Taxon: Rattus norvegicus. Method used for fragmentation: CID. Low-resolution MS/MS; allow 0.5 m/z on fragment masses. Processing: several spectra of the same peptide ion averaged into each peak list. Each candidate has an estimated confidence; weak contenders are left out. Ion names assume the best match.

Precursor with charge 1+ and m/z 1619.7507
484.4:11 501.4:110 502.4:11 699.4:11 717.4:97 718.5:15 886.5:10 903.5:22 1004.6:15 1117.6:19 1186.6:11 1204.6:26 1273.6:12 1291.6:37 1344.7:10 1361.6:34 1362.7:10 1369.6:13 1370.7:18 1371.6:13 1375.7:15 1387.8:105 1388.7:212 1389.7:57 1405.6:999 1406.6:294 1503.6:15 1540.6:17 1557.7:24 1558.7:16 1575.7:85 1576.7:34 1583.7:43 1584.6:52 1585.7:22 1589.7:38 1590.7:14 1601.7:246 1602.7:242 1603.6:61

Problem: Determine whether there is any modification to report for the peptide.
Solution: No reportable modification.

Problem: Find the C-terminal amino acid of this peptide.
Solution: R = arginine.

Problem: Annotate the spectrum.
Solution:
501.4 y4+
1204.6 y11+
1291.6 y12+
1405.6 y13+
1387.8 y13-H2O+
1388.7 y13-NH3+
717.4 b7+ or y6+
1601.7 parent-H2O+
502.4 y4+ isotope
1389.7 y13-NH3+ isotope
1406.6 y13+ isotope

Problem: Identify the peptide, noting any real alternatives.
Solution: VDNSSLTGESEPQTR - secure, 99%

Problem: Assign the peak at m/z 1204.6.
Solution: m/z 1204.6 is labelled y11+, which refers to the last 11 residues (SLTGESEPQTR), charge 1+.